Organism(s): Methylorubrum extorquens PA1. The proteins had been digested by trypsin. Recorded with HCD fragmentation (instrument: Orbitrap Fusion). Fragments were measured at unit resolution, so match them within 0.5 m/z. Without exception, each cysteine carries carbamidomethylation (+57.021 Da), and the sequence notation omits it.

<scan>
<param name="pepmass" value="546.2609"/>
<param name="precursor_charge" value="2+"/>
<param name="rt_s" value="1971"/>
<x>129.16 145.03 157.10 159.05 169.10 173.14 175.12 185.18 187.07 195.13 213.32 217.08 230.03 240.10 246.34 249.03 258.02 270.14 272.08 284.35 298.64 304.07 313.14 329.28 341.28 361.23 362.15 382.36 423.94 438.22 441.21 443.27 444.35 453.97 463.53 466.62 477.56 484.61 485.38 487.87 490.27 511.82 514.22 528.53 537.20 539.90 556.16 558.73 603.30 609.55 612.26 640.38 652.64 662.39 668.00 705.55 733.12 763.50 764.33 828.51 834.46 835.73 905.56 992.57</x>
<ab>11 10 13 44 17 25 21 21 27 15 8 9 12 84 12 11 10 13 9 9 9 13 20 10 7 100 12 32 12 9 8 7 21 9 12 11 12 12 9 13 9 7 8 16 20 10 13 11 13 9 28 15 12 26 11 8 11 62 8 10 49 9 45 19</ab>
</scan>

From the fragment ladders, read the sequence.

Taking the precursor at m/z 546.2609 with its charge of 2+, we get a neutral mass of 1090.507 Da.

Reading the y ions from the C-terminus, with water plus a proton (19.018) as the start:
y1 175.12: +156.10 = R
y2 361.23: +186.11 = W
y? 662.39: +301.16 = possibly D + W
y? 763.50: +101.11 = T
y? 834.46: +70.96 = A
y? 905.56: +71.10 = A
y? 992.57: +87.01 = S
Taking the last y ion from MH+ leaves 98.94 = V

b-ion ladder, read starting at the N-terminus, from a single proton (1.007):
b? 187.07: +186.06 = possibly W, or A + D, or E + G, or S + V
b? 329.28: +142.21 = a mass that would fit A + A

Partial sequence: VSAAT[gap 301.16]WR.

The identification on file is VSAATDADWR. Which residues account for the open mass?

301.16: DAD, 301.091 by calculation
Peptide mass: 1090.504 Da (calculated).

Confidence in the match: confident, 99%
Ion assignments: 175.12 = y1, 361.23 = y2, 662.39 = y5, 763.50 = y6, 382.36 = y6²⁺, 834.46 = y7, 905.56 = y8, 992.57 = y9, 187.07 = b2, 329.28 = b4, 157.10 = y1-H2O, 169.10 = b2-H2O, 240.10 = b3-H2O, 537.20 = prec-H2O²⁺, 362.15 = y2 M+1, 764.33 = y6 M+1